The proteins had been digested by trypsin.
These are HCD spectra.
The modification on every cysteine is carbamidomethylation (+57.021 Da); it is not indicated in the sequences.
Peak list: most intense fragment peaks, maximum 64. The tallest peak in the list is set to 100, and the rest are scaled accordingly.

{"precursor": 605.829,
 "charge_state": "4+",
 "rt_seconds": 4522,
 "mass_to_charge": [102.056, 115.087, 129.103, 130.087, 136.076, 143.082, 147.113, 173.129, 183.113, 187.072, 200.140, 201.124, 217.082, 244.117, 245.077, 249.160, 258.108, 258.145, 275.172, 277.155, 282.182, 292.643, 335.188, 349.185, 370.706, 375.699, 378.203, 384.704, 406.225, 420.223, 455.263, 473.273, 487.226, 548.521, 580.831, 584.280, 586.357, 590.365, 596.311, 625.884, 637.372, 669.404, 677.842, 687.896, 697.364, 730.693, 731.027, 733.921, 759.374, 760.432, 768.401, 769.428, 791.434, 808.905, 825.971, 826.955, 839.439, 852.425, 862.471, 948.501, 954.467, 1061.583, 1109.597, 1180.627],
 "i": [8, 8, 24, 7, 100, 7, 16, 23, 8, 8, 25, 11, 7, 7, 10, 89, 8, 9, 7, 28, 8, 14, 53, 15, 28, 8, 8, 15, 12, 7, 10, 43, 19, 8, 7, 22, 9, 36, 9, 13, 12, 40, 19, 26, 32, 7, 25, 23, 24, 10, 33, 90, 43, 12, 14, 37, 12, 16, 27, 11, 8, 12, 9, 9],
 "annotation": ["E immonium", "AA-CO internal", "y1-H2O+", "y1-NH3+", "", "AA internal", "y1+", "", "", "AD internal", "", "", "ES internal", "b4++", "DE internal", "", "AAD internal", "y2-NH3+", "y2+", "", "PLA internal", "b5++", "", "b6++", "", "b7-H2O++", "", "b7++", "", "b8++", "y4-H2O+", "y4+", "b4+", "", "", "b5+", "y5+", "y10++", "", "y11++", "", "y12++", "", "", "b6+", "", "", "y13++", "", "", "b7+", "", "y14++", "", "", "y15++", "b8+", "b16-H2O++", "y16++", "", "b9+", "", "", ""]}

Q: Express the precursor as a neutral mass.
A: Result 2419.287 Da; calc: (m/z − 1.00728) × 4.

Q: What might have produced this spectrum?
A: SQRDPLAADESAPQRVLLPTQK (prob. 99%)

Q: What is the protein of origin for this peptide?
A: Protein LTV1 homolog (LTV1, Q96GA3), residues 24 to 45.

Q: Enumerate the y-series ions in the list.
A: y1, y2, y4, y5, y10, y11, y12, y13, y14, y15 and y16.

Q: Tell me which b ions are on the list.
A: b4, b5, b6, b7, b8 and b9.